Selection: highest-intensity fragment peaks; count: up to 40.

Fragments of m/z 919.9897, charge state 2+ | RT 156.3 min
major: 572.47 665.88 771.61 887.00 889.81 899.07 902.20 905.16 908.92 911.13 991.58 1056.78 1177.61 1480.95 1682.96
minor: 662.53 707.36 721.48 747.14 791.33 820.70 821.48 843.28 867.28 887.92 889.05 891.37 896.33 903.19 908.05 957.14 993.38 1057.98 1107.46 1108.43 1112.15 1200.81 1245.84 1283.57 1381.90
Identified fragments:
y5	662.53
y6	791.33
y8	991.58
y11	1381.90
y12	1480.95
b3	572.47
b8	1177.61
a5	820.70
prec-18(2+)	911.13
Top hit: [TMT6plex]-Q[Deamidated]VNYLSLEWLMGR (0.75); or [TMT6plex]-QVN[Deamidated]YLSLEWLMGR (0.20)
The doubt is over which residue is modified.
Source protein: Alpha-1,4 glucan phosphorylase (PAPYR_3115, A0ABQ8UUU0)

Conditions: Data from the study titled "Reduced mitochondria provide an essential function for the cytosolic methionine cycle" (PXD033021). Sample organism: Paratrimastix pyriformis. The digesting enzyme was trypsin. Instrument and fragmentation method: Orbitrap Fusion, CID. Fragment masses are of low resolution, good to about 0.5 m/z.